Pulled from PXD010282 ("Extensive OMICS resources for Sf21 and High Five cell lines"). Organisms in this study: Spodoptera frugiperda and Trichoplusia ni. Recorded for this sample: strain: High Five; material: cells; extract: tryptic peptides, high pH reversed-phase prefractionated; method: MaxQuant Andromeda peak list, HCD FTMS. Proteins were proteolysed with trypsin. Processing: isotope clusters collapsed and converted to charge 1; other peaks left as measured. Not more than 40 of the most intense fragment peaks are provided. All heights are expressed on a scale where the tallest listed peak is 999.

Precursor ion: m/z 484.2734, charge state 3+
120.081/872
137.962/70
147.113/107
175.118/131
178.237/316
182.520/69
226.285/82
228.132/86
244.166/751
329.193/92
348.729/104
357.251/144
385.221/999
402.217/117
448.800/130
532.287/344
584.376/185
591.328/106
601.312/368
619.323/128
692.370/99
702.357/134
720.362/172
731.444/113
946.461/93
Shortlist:
1) RLDFSTFNLLPK (99%)
Calculated mass: 1449.7980 Da; Matched intensity: 79%; Cleavages seen: 8 of 11; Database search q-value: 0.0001; Measured neutral mass: 1449.798 Da
Peak identities: imm(F) 120.081; y1 147.113; NL internal 228.132; y2 244.166; y3 357.251; b3 385.221; b4 532.287; y5 584.376; a5 591.328; b5-H2O 601.312; b5 619.323; a6 692.370; b6-H2O 702.357; b6 720.362; y6 731.444